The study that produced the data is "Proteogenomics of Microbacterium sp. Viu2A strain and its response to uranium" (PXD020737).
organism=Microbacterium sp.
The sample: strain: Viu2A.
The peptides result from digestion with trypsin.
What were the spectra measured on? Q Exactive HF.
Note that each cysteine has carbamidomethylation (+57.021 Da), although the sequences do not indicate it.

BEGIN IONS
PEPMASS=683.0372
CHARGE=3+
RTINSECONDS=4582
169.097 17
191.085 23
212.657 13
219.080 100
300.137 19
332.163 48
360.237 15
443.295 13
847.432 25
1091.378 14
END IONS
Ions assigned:
360.237 → y3 +GRK
219.080 → b2 +SM
332.163 → b3 +I
191.085 → a2
169.097 → int(PA)
300.137 → int(PAM)
Ranked matches:
1) SMIIPAMLGHTIAVHDGRK: 0.60
Measured neutral mass: 2046.090 Da